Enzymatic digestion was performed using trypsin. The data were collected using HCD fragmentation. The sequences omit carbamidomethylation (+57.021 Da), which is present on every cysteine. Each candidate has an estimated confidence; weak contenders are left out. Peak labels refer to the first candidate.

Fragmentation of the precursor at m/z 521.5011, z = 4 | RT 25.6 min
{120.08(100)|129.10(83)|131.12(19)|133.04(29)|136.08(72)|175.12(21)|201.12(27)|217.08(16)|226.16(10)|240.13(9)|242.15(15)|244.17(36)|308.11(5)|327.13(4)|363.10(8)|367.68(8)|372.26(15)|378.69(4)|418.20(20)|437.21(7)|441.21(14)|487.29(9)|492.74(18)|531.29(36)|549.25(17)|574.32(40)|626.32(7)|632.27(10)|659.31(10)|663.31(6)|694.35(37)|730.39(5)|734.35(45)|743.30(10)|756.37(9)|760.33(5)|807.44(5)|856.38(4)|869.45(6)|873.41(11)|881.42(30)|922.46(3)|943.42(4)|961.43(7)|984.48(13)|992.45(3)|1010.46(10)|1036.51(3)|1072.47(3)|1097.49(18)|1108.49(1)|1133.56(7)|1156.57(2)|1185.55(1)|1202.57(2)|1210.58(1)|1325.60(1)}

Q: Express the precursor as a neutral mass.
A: 2081.975 Da, from (m/z − 1.00728) × 4.

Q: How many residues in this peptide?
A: 17 amino acid residues.

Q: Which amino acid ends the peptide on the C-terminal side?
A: Lysine, symbol K.

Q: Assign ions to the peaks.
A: 244.17 -> y2 +PK, 372.26 -> y3 +K, 487.29 -> y4 +D, 574.32 -> y5 +S, 734.35 -> y6 +C, 367.68 -> y6 2+, 881.42 -> y7 +F, 441.21 -> y7 2+, 1010.46 -> y8 +E, 1097.49 -> y9 +S, 549.25 -> y9 2+, 1210.58 -> y10 +L, 1325.60 -> y11 +D, 663.31 -> y11 2+, 242.15 -> b2 +LQ, 873.41 -> b7, 437.21 -> b7 2+, 1202.57 -> b10 +LSE, 129.10 -> y1-H2O, 226.16 -> y2-H2O, 992.45 -> y8-H2O, 1185.55 -> b10-NH3, 201.12 -> int LS, 217.08 -> int SE, 308.11 -> int FC, 363.10 -> int CSD, 120.08 -> immonium F, 133.04 -> immonium C(cam)

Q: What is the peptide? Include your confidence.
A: LQKEMQDLSEFCSDKPK [firm, 99%]

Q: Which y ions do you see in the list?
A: y2, y3, y4, y5, y6, y7, y8, y9, y10 and y11.

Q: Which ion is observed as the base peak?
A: m/z: 120.08 | Ion: immonium F | Description: the immonium ion of phenylalanine

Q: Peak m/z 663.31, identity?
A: The signal at m/z 663.31 is annotated y11 2+: the last 11 residues (DLSEFCSDKPK), charge 2+.

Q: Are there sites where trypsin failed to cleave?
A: 1 in total, after K3.